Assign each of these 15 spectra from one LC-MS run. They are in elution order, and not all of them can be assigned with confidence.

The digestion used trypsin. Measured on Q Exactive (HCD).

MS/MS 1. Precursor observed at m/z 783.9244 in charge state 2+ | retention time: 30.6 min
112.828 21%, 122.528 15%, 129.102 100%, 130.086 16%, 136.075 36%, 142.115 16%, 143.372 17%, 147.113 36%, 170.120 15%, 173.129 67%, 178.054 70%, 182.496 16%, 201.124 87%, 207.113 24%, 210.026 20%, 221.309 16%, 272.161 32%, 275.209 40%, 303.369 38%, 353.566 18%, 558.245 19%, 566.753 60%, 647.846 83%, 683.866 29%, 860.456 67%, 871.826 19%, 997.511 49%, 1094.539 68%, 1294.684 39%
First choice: SLAPSIHGHDYIKK as its M+1 isotope
Posterior probability: 0.90
Elemental formula: C71H112N20O20
Explained intensity: 58%
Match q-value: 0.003
Neutral mass: 1565.834 Da (M+1 peak)
What each peak is: {"129.102": "y1-H2O", "130.086": "y1-NH3", "136.075": "immonium Y", "147.113": "y1", "173.129": "a2", "201.124": "b2", "272.161": "b3", "275.209": "y2", "647.846": "y11(2+)", "860.456": "y7", "997.511": "y8", "1294.684": "y11"}

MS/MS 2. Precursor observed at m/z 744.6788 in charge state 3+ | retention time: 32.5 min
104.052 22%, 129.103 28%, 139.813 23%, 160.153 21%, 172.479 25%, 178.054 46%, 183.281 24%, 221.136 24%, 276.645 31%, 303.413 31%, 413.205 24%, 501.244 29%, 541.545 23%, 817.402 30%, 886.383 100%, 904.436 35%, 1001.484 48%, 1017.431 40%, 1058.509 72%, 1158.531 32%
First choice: RPSDEATEMRGPSVEAN(+0.98)EQK
Posterior probability: 0.25
Alternatives: RPSDEATEMRGPSVEANEQK as its M+1 isotope (prob. 0.25); RPSDEATEMRGPSVEANEQ(+0.98)K (prob. 0.10)
The 1 Da shift has two readings: isotope or deamidation.
Neutral mass: 2231.015 Da
What each peak is, taking the likeliest candidate: {"104.052": "immonium M", "129.103": "y1-H2O", "413.205": "internal PSVE", "886.383": "b8", "1017.431": "b9"}

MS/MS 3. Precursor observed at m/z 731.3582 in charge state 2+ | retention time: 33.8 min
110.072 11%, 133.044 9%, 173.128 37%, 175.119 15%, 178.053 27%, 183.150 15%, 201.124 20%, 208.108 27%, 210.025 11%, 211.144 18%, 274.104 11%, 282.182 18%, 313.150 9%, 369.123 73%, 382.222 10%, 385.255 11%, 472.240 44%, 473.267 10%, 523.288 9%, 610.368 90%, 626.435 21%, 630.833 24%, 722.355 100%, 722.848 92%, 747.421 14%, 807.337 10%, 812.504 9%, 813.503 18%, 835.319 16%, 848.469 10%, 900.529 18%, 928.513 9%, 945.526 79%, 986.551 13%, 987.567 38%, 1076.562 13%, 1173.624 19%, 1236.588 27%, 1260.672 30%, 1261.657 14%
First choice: QPC(+57.02)MPTHPQRPL
Posterior probability: 0.99
Elemental formula: C62H100N20O17S2
Explained intensity: 58%
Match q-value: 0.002
Neutral mass: 1460.702 Da
Specificity: one end was not made by the enzyme
What each peak is: {"110.072": "immonium H", "133.044": "immonium C(cam)", "208.108": "b2-H2O", "211.144": "y2-H2O", "369.123": "b3-NH3", "385.255": "y3", "473.267": "y8(2+)", "610.368": "y5", "722.355": "p-H2O(2+)", "722.848": "p-NH3(2+)", "747.421": "y6", "835.319": "b7-NH3", "848.469": "y7", "928.513": "y8-NH3", "945.526": "y8", "1076.562": "y9", "1236.588": "y10"}

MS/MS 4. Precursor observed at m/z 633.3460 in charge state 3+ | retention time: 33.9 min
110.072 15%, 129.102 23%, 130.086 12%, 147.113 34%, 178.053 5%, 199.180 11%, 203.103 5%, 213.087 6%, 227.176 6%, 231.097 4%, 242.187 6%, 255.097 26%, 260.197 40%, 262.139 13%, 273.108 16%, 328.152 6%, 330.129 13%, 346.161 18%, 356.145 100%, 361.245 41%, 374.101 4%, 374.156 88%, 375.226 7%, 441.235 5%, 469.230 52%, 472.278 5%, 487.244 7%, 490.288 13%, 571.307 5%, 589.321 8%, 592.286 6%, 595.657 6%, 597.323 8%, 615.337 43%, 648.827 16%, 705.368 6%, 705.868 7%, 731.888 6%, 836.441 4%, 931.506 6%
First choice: ILAHHGLSHSDQLIIDK as its M+1 isotope
Posterior probability: 0.99
Elemental formula: C84H137N25O25
Explained intensity: 23%
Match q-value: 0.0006
Neutral mass: 1897.016 Da (M+1 peak)
What each peak is: {"110.072": "immonium H", "129.102": "y1-H2O", "130.086": "y1-NH3", "147.113": "y1", "199.180": "a2", "227.176": "b2", "262.139": "y2", "375.226": "y3", "648.827": "b12(2+)", "705.368": "b13(2+)", "705.868": "b13(2+) iso1", "731.888": "y13(2+)", "931.506": "y8"}

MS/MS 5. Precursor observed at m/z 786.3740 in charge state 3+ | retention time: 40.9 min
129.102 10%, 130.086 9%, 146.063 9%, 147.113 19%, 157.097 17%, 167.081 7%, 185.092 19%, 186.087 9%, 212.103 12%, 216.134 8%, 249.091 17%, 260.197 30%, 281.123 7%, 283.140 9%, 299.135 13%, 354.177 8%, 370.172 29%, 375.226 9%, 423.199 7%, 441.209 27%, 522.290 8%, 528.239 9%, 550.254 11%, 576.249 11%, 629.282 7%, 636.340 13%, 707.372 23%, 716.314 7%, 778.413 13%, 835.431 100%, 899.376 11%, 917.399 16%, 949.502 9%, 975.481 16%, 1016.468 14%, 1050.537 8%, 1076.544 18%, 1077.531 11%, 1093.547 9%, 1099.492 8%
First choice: SPNAASTSSNVTM(+15.99)TR(+0.98)GAANFDIK
Posterior probability: 0.99
Elemental formula: C96H157N29O38S
Explained intensity: 89%
Neutral mass: 2356.100 Da
What each peak is: {"129.102": "y1-H2O", "130.086": "y1-NH3", "147.113": "y1", "157.097": "a2", "167.081": "b2-H2O", "185.092": "b2", "186.087": "internal NA", "212.103": "internal PN", "249.091": "internal TM(+15.99)", "260.197": "y2", "281.123": "b3-H2O", "283.140": "internal PNA", "299.135": "b3", "354.177": "internal PNAA", "370.172": "b4", "375.226": "y3", "423.199": "b5-H2O", "441.209": "b5", "522.290": "y4", "528.239": "b6", "629.282": "b7", "636.340": "y5", "707.372": "y6", "716.314": "b8", "778.413": "y7", "835.431": "y8", "899.376": "b10-H2O", "917.399": "b10", "975.481": "y9-NH3", "1016.468": "b11", "1076.544": "y10-NH3", "1093.547": "y10", "1099.492": "b12-H2O"}

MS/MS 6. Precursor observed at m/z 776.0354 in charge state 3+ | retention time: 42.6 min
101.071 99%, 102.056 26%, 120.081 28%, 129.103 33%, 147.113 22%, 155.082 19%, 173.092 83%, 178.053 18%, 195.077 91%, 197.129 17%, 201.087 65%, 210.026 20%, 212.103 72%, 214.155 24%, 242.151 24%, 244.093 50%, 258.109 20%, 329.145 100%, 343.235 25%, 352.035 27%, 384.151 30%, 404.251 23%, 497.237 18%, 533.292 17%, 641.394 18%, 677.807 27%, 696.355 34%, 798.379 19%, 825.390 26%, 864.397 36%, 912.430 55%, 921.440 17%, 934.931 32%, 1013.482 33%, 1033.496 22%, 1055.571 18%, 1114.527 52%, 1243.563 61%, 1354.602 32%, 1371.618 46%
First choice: AEQIR(+0.98)DQIQETTSEYEKEK
Posterior probability: 0.90
Elemental formula: C97H156N26O40
Explained intensity: 68%
Neutral mass: 2325.084 Da
What each peak is: {"101.071": "immonium Q", "102.056": "immonium E", "129.103": "y1-H2O", "147.113": "y1", "173.092": "a2", "201.087": "b2", "214.155": "internal QI-CO", "242.151": "internal QI", "244.093": "internal DQ", "258.109": "internal EQ", "329.145": "b3", "404.251": "y3", "533.292": "y4", "677.807": "y11-NH3(2+)", "696.355": "y5", "798.379": "y13-NH3(2+)", "825.390": "y6", "864.397": "y14(2+)", "912.430": "y7", "1013.482": "y8", "1114.527": "y9", "1243.563": "y10", "1354.602": "y11-NH3", "1371.618": "y11"}

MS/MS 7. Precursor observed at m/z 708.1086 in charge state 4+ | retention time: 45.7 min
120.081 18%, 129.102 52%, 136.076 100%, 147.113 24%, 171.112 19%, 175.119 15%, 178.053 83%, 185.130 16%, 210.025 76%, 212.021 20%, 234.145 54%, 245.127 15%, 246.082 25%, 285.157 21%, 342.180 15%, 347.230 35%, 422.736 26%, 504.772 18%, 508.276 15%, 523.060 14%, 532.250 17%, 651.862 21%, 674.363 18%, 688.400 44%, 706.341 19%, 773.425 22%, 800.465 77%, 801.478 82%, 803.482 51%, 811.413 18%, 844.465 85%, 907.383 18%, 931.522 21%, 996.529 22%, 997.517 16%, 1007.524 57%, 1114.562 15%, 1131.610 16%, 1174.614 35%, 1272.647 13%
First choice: LYRPGSVAYVSRSGGM(+15.99)SN(+0.98)ELNNIISK
Posterior probability: 0.75
Alternatives: LYRPGSVAYVSRSGGM(+15.99)SNELNNIISK as its M+1 isotope (prob. 0.15)
The 1 Da shift has two readings: isotope or deamidation.
Neutral mass: 2828.405 Da
What each peak is, taking the likeliest candidate: {"129.102": "y1-H2O", "136.076": "immonium Y", "147.113": "y1", "171.112": "internal VA", "234.145": "y2", "342.180": "internal LNN", "347.230": "y3", "422.736": "b8(2+)", "674.363": "b6", "688.400": "y6", "773.425": "b7", "801.478": "y7", "844.465": "b8", "1007.524": "b9", "1114.562": "y10-H2O", "1272.647": "y12-CH4SO"}

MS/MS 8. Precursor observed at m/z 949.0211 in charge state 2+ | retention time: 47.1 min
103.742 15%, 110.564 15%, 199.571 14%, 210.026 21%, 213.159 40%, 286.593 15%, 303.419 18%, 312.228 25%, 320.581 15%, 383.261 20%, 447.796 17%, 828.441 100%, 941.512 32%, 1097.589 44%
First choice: VIVAMERGVIPGNLHYK as its M+1 isotope
Posterior probability: 0.50
Alternatives: VIVAMERGVIPGN(+0.98)LHYK (prob. 0.30)
The 1 Da shift has two readings: isotope or deamidation.
Neutral mass: 1896.028 Da (M+1 peak)
What each peak is, taking the likeliest candidate: {"213.159": "b2", "312.228": "b3", "383.261": "b4", "828.441": "y7", "941.512": "y8", "1097.589": "y10"}

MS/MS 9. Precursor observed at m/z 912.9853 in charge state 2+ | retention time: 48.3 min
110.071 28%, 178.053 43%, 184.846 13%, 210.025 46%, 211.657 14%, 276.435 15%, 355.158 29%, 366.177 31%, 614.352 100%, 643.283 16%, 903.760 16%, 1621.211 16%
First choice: DLHNYALN(+0.98)RIPQELK
Posterior probability: 0.50
Neutral mass: 1823.956 Da
What each peak is: {"110.071": "immonium H", "355.158": "internal PQE", "366.177": "b3", "614.352": "y5", "643.283": "b5"}

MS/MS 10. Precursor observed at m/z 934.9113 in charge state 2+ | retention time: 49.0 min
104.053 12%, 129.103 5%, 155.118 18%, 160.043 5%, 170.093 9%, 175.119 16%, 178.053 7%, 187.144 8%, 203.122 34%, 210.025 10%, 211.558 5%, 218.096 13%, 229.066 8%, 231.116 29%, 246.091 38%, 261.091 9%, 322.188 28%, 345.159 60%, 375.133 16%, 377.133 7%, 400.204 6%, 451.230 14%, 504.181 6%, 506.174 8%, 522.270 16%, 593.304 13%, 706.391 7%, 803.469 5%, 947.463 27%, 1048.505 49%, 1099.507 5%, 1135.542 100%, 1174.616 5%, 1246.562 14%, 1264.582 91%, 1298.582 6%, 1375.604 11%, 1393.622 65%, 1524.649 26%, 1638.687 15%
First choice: VMNMEESTN(-17.03)GSLAAEFR
Posterior probability: 0.70
Neutral mass: 1867.808 Da
What each peak is: {"104.053": "immonium M", "175.119": "y1", "203.122": "a2", "218.096": "internal MN-CO", "231.116": "b2", "246.091": "internal MN", "261.091": "internal ME", "322.188": "y2", "345.159": "b3", "375.133": "internal NME", "377.133": "internal MNM", "451.230": "y3", "504.181": "internal NMEE", "506.174": "internal MNME", "522.270": "y4", "593.304": "y5", "706.391": "y6", "947.463": "y9", "1048.505": "y10", "1135.542": "y11", "1246.562": "y12-H2O", "1264.582": "y12", "1375.604": "y13-H2O", "1393.622": "y13", "1524.649": "y14"}

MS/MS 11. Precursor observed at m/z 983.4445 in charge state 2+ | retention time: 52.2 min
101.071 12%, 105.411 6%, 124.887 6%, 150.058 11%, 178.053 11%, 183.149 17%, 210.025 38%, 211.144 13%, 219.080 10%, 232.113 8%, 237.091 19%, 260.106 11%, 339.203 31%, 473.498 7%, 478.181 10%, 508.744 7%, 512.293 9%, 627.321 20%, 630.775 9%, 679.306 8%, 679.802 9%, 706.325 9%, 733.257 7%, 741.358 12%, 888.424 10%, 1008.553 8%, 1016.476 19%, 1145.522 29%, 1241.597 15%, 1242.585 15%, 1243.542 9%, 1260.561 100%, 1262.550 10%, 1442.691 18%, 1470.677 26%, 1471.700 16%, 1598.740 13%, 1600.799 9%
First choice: RNLQDNFQEDPIQMSM
Posterior probability: 0.99
Elemental formula: C81H128N24O29S2
Explained intensity: 69%
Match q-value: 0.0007
Neutral mass: 1964.874 Da
Specificity: one end was not made by the enzyme
What each peak is: {"101.071": "immonium Q", "150.058": "y1", "183.149": "internal PI-CO", "211.144": "internal PI", "219.080": "y2-H2O", "237.091": "y2", "260.106": "internal QM", "478.181": "y4-H2O", "508.744": "b8(2+)", "512.293": "b4", "627.321": "b5", "630.775": "b10(2+)", "679.306": "b11(2+)", "679.802": "b11(2+) iso1", "706.325": "y6", "741.358": "b6", "888.424": "b7", "1016.476": "b8", "1145.522": "b9", "1243.542": "b10-NH3", "1260.561": "b10", "1442.691": "a12", "1470.677": "b12", "1598.740": "b13"}

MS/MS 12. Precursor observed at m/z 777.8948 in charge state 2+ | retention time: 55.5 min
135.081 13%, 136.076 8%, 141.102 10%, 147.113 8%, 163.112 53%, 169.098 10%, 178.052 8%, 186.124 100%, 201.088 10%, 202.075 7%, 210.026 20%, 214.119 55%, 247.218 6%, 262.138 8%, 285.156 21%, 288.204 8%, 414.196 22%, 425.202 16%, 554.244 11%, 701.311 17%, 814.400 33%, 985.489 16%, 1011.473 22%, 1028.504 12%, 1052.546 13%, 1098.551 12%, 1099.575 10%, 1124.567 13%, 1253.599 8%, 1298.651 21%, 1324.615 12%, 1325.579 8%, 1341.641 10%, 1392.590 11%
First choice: NVAEIGRLFEYDK as its M+1 isotope
Posterior probability: 0.90
Elemental formula: C70H108N18O22
Explained intensity: 51%
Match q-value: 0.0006
Neutral mass: 1553.775 Da (M+1 peak)
What each peak is: {"136.076": "immonium Y", "147.113": "y1", "186.124": "a2", "201.088": "internal AE", "214.119": "b2", "262.138": "y2", "285.156": "b3", "414.196": "b4", "425.202": "y3", "554.244": "y4", "701.311": "y5", "814.400": "y6"}

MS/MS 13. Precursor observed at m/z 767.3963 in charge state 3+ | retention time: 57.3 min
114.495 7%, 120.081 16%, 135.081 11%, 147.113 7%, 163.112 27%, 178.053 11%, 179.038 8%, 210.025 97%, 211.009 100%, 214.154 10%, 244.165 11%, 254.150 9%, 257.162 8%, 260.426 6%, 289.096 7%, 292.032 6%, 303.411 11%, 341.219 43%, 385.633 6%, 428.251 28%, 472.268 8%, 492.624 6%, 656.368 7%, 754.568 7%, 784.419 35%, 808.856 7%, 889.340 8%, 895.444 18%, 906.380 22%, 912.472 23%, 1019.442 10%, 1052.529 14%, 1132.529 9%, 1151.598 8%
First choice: AC(+57.02)GLNFQDLIVRQ(+0.98)GAIDSPPK
Posterior probability: 0.35
Alternatives: AC(+57.02)GLN(+0.98)FQDLIVRQGAIDSPPK (prob. 0.25); AC(+57.02)GLNFQDLIVRQGAIDSPPK as its M+1 isotope (prob. 0.20); AC(+57.02)GLNFQ(+0.98)DLIVRQGAIDSPPK (prob. 0.05)
The 1 Da shift has two readings: isotope or deamidation.
Neutral mass: 2299.167 Da
What each peak is, taking the likeliest candidate: {"120.081": "immonium F", "147.113": "y1", "244.165": "y2", "289.096": "b3", "341.219": "y3", "428.251": "y4", "656.368": "y6", "784.419": "y8", "889.340": "b8-NH3", "895.444": "y9-H2O", "906.380": "b8", "1019.442": "b9", "1052.529": "y10-NH3", "1132.529": "b10", "1151.598": "y11-NH3"}

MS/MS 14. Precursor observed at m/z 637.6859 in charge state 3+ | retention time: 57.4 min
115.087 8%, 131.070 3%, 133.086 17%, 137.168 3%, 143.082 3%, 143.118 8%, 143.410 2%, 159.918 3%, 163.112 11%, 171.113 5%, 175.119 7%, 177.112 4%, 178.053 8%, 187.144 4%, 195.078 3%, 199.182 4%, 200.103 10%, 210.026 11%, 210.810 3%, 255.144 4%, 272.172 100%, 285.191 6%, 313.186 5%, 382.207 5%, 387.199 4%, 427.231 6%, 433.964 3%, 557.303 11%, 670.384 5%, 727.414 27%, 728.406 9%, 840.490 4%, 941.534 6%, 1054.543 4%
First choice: AAGLN(+0.98)PAFARTIGIAVDPR
Posterior probability: 0.80
Alternatives: AAGLNPAFARTIGIAVDPR as its M+1 isotope (prob. 0.10)
The 1 Da shift has two readings: isotope or deamidation.
Neutral mass: 1910.036 Da
What each peak is, taking the likeliest candidate: {"115.087": "a2", "143.082": "b2", "143.118": "internal GL-CO", "171.113": "internal GL", "175.119": "y1", "200.103": "b3", "255.144": "y2-NH3", "272.172": "y2", "285.191": "a4", "313.186": "b4", "387.199": "y3", "557.303": "y5", "670.384": "y6", "727.414": "y7", "840.490": "y8", "941.534": "y9", "1054.543": "b11-NH3"}

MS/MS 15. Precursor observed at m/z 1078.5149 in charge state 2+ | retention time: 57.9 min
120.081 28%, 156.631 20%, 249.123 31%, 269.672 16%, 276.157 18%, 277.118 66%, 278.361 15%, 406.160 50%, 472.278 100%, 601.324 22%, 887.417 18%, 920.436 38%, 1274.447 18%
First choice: FEELN(+0.98)ADLFRSTMEPVEK
Posterior probability: 0.85
Elemental formula: C95H146N22O33S
Explained intensity: 80%
Neutral mass: 2155.015 Da
What each peak is: {"120.081": "immonium F", "249.123": "a2", "276.157": "y2", "277.118": "b2", "406.160": "b3", "472.278": "y4", "601.324": "y5", "920.436": "y8"}